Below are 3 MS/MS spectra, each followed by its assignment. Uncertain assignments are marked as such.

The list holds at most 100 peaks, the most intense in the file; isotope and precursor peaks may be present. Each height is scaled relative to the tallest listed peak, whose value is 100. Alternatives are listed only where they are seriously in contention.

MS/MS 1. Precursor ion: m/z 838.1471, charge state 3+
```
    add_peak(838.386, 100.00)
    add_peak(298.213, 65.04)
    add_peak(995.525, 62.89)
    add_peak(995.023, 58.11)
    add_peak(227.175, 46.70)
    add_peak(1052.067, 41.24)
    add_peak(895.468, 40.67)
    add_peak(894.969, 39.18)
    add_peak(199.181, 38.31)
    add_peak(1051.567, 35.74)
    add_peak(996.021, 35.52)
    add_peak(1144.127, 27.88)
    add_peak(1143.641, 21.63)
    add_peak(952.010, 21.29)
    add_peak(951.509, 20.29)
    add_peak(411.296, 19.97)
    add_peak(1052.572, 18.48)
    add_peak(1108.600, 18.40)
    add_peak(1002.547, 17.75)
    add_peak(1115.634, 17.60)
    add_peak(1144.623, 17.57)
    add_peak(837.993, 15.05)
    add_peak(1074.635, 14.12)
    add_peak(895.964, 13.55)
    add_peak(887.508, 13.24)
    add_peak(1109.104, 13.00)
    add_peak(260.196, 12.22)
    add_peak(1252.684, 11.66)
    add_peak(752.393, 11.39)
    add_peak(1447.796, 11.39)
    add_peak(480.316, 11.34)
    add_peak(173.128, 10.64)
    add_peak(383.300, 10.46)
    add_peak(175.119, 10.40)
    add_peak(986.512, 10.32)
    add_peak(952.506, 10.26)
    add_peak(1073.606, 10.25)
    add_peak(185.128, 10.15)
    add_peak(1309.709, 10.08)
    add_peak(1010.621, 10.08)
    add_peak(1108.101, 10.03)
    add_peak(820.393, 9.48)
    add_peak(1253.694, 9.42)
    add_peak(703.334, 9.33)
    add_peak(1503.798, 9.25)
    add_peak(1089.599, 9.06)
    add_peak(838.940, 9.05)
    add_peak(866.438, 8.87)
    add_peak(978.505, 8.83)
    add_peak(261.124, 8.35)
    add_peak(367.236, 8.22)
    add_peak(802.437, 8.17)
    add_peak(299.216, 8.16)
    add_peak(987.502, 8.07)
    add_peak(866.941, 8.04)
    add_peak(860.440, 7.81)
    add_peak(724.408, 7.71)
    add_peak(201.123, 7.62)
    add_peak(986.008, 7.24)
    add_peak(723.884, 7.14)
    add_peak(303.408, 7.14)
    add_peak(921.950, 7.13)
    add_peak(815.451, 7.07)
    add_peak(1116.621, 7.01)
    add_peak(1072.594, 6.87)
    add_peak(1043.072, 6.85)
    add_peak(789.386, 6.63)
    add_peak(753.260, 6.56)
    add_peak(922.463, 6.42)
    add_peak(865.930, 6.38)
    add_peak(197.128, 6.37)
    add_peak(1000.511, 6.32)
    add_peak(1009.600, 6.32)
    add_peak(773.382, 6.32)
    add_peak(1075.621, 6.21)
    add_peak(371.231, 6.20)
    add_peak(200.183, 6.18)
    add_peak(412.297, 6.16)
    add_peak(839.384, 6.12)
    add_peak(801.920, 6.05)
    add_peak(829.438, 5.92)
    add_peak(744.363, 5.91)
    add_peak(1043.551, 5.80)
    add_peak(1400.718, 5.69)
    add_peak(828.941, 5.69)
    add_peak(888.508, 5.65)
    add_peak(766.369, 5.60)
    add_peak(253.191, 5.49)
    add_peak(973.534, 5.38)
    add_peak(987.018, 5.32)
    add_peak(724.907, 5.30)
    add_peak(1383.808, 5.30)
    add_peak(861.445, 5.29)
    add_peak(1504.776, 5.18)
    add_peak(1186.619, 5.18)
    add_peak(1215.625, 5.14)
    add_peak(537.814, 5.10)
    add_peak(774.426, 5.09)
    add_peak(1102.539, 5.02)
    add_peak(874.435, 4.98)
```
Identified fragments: 298.21 (b(3)), 995.53 (y(18)^2+i), 995.02 (y(18)^2), 227.18 (b(2)), 1052.07 (y(19)^2+i), 895.47 (y(16)^2+i), 894.97 (y(16)^2), 199.18 (a(2)), 1051.57 (y(19)^2), 996.02 (y(18)^2+2i), 1143.64 (y(21)^2), 952.01 (y(17)^2+i), 951.51 (y(17)^2), 411.30 (b(4)), 1052.57 (y(19)^2+2i), 1108.60 (y(20)^2+i), 1002.55 (y(9)), 1115.63 (y(10)), 895.96 (y(16)^2+2i), 887.51 (y(8)), 1109.10 (y(20)^2+2i), 260.20 (y(2)), 752.39 (y(13)^2), 173.13 (int. LS-CO), 383.30 (a(4)), 986.51 (y(18)-NH3^2), 952.51 (y(17)^2+2i), 185.13 (int. LA), 1309.71 (y(11)), 1108.10 (y(20)^2), 1503.80 (y(13)), 866.44 (y(15)^2), 299.22 (b(3)+i), 866.94 (y(15)^2+i), 201.12 (int. LS), 986.01 (y(18)-H2O^2), 723.88 (y(12)^2), 1043.07 (y(19)-NH3^2), 371.23 (y(3)-H2O), 200.18 (a(2)+i), 412.30 (b(4)+i), 801.92 (y(14)^2), 888.51 (y(8)+i), 987.02 (y(18)-NH3^2+i), 774.43 (y(7))
Match: LLALLSLGEVGHH(cam)IDLSGQLELK (40%); else LLALLSLGEVGH(cam)HIDLSGQLELK (30%); else anything else (30%)
The fragments leave the site open.
Measured neutral mass: 2511.419 Da

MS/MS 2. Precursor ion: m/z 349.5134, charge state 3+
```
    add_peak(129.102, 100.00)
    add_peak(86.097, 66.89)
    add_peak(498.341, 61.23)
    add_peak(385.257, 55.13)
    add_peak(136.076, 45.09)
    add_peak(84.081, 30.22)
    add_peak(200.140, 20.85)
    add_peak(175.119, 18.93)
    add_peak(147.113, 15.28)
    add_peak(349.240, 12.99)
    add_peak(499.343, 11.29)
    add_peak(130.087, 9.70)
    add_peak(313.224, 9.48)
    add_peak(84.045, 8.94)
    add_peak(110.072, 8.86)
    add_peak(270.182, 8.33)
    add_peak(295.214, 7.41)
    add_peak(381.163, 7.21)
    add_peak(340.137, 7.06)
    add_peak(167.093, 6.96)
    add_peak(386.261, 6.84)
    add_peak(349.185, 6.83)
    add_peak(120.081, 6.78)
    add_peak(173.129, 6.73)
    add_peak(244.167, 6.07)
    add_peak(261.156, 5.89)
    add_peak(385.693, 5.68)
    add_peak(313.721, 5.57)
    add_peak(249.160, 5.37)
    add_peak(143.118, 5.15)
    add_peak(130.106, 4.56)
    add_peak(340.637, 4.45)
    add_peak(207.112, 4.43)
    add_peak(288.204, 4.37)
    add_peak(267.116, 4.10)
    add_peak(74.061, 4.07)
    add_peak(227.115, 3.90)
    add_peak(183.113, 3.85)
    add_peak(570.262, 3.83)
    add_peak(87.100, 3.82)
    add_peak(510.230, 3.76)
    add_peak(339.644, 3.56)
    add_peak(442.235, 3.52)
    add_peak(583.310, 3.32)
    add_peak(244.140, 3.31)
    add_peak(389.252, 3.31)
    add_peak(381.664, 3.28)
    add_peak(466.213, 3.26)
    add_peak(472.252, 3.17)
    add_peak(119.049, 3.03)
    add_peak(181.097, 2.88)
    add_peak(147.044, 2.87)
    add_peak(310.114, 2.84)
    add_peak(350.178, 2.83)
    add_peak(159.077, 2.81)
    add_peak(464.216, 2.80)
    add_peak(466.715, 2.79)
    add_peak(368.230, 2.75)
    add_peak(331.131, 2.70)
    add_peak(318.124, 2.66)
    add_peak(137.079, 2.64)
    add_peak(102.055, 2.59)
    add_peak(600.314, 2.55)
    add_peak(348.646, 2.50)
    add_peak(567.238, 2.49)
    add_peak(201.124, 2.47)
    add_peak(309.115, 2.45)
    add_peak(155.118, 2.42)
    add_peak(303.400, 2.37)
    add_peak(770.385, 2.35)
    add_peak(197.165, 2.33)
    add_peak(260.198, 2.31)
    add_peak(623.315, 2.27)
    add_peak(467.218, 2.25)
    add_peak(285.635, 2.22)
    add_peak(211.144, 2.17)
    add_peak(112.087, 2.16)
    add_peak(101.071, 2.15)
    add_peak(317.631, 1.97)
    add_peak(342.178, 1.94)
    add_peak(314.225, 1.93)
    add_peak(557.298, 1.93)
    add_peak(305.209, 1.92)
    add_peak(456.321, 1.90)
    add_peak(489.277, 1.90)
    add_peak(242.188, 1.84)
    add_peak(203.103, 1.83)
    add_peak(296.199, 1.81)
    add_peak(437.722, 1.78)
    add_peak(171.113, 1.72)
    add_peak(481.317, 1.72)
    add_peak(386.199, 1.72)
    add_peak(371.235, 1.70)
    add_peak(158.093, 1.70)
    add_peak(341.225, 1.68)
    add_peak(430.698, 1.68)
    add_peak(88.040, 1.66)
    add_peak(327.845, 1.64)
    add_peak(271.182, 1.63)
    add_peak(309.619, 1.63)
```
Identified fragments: 129.10 (y(1)-H2O), 86.10 (imm(L/I)), 136.08 (imm(Y)), 84.08 (imm(K-NH3)), 147.11 (y(1)), 130.09 (y(1)-NH3), 110.07 (imm(H)), 261.16 (y(2)), 385.69 (y(6)^2), 249.16 (a(2)), 130.11 (y(1)-H2O+i), 74.06 (y(1)^2), 570.26 (y(4)), 87.10 (imm(L/I)+i), 510.23 (int. SLH(cam)D), 442.24 (y(7)^2), 137.08 (imm(Y)+i), 770.39 (y(6)), 285.64 (y(4)^2), 342.18 (y(5)^2), 88.04 (imm(D))
Match: YLSLH(cam)DNK (60%); else YLSLHD(cam)NK (15%); else anything else (25%)
The fragments leave the site open.
Measured neutral mass: 1045.518 Da

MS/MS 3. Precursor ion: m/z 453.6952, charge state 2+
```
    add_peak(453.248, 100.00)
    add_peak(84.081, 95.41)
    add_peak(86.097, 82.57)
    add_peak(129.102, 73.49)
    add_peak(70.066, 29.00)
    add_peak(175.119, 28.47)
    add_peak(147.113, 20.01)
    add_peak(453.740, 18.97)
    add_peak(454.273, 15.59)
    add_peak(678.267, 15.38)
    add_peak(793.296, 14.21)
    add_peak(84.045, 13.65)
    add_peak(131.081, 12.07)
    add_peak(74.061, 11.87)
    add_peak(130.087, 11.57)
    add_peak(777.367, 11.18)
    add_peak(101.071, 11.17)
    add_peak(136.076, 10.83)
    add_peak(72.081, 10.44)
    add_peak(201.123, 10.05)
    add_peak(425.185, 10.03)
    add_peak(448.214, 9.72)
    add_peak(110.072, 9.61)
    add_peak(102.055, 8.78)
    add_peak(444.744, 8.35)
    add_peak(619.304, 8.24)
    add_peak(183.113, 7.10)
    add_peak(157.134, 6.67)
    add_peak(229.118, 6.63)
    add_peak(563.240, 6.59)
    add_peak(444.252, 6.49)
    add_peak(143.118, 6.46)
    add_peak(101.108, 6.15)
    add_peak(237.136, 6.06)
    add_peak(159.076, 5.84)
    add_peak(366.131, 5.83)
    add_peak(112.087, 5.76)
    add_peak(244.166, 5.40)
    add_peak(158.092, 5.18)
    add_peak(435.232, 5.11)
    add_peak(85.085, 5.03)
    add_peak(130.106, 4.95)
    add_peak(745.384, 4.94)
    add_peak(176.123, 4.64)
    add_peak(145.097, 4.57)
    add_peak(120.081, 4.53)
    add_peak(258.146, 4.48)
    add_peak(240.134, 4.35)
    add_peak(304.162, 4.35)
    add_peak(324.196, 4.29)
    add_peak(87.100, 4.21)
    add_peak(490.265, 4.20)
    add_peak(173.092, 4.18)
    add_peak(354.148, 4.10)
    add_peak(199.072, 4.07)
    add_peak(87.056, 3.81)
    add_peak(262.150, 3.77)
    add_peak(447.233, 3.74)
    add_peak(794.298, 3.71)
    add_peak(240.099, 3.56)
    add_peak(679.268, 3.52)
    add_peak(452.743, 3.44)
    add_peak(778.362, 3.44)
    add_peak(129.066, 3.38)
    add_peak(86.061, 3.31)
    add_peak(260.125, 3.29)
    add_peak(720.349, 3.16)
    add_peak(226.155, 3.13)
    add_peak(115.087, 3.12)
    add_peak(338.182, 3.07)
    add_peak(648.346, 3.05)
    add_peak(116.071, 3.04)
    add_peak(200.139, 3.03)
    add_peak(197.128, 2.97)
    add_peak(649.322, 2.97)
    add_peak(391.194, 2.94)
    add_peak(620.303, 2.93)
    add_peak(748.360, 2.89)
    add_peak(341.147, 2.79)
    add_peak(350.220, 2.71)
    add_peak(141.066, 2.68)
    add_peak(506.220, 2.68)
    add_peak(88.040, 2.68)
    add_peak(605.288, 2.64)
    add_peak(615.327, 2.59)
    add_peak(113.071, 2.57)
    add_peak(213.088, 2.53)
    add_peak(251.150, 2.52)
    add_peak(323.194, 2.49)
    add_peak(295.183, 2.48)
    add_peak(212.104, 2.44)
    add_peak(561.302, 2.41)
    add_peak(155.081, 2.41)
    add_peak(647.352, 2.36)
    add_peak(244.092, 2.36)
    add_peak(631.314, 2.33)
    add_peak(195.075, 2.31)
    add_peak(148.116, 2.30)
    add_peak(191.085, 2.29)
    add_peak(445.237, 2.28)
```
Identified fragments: 86.10 (imm(L/I)), 175.12 (y(1)), 678.27 (y(5)), 793.30 (y(6)), 84.05 (imm(E-H2O)), 201.12 (a(2)), 102.06 (imm(E)), 229.12 (b(2)), 563.24 (y(4)), 112.09 (imm(R-NH3)), 158.09 (y(1)-NH3), 176.12 (y(1)+i), 304.16 (y(2)), 87.10 (imm(L/I)+i), 794.30 (y(6)+i), 679.27 (y(5)+i), 391.19 (y(3)), 88.04 (imm(D))
Match: LDDD(cam)SER (40%); else LDD(cam)DSER (15%); else LDDDSE(cam)R (15%); else anything else (30%)
The fragments leave the site open.
Measured neutral mass: 905.376 Da

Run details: The specimen is from Homo sapiens. Protein cleavage by trypsin. Run on Q Exactive HF, fragmented with HCD.